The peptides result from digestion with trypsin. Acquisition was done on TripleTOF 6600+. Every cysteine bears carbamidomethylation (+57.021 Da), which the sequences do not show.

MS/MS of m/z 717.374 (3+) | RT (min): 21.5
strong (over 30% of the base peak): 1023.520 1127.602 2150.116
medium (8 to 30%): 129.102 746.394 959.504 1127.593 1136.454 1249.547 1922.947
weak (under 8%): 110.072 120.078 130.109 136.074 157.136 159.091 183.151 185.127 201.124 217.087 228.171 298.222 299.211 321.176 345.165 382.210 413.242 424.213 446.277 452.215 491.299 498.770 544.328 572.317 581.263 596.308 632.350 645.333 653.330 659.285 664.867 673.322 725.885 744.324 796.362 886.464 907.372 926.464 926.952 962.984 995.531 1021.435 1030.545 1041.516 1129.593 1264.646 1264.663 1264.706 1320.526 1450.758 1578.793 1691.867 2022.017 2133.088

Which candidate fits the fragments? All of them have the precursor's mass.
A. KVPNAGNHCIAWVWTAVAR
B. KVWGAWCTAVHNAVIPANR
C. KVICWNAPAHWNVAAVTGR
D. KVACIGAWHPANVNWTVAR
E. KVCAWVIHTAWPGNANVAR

It is D, KVACIGAWHPANVNWTVAR.

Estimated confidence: 99%
What each peak is: 110.072 = imm H | 159.091 = imm W | 228.171 = b2 | 299.211 = b3 | 382.210 = internal PANV | 446.277 = y4 | 544.328 = a5 | 572.317 = b5 | 596.308 = b11++ | 632.350 = y5 | 653.330 = b12++ | 746.394 = y6 | 886.464 = b8 | 926.464 = y16++ | 959.504 = y8 | 995.531 = a9 | 1023.520 = b9 | 1030.545 = y9 | 1127.593 = y10 | 1264.663 = y11 | 1450.758 = y12 | 1578.793 = y14 | 1691.867 = y15 | 1922.947 = y17 | 2022.017 = y18 | 2150.116 = parent